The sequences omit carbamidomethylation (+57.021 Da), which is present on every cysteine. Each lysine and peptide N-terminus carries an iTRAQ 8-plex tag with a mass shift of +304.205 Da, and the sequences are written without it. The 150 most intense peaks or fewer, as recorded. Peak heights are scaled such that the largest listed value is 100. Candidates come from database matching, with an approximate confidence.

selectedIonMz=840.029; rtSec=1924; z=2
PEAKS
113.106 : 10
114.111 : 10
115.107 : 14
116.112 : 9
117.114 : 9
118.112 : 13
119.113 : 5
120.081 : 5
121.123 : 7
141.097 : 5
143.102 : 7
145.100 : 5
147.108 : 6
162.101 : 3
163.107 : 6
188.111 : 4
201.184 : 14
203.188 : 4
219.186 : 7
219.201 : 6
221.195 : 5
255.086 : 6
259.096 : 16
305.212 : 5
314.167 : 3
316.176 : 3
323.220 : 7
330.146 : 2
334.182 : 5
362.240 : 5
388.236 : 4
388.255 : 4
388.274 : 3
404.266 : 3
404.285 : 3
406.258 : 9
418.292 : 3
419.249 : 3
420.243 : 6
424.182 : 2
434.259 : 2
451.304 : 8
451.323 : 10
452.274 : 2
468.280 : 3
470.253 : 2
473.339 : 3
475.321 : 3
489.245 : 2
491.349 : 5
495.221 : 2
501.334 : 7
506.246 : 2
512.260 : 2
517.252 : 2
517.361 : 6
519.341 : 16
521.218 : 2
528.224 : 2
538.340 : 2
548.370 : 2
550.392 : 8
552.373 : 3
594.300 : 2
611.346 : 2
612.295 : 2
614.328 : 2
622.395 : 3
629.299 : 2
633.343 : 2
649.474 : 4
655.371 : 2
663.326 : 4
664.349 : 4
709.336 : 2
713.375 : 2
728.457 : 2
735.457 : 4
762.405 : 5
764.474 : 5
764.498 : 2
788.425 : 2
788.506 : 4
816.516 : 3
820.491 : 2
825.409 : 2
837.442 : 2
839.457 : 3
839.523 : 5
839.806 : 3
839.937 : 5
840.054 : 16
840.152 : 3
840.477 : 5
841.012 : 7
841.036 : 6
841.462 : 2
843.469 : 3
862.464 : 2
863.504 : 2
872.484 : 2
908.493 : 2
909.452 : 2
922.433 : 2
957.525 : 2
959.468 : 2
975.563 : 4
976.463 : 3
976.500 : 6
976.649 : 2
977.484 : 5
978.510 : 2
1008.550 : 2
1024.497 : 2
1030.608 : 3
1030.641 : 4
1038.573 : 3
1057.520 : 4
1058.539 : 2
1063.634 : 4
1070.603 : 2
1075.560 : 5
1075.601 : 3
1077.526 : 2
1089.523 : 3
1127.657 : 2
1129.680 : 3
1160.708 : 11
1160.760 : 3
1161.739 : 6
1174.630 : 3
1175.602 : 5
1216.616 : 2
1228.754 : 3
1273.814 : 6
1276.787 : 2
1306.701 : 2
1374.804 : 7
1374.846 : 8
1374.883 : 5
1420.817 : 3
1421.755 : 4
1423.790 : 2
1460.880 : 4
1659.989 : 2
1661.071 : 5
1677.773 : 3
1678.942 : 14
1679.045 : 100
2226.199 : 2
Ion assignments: 113.106 reporter, 114.111 reporter, 115.107 reporter, 116.112 reporter, 117.114 reporter, 118.112 reporter, 119.113 reporter, 121.123 reporter, 305.212 tag ion, 406.258 b1, 451.323 y1, 491.349 a2, 501.334 b2-H2O, 519.341 b2, 550.392 y2, 764.474 y4, 816.516 b5, 976.649 y6, 1030.608 b7, 1129.680 b8, 1160.708 y8, 1228.754 b9, 1273.814 y9
Best candidate: TLPSLVDVVK
Reliability: 99%
Mods: only the fixed ones
Molecular formula: C63[13C]14H135N17[15N]2O21
Calculated monoisotopic mass: 1678.0490 Da
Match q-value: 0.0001
Precursor neutral mass: 1678.043 Da

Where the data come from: The sample under study is from Arachis hypogaea. The sample: run type: fraction series; material: shell; extract: high-pH reversed-phase peptide fraction; itraq channels: mixed treatment conditions. Proteins were cut into peptides with trypsin. The mass spectrometer used for acquisition was TripleTOF 5600.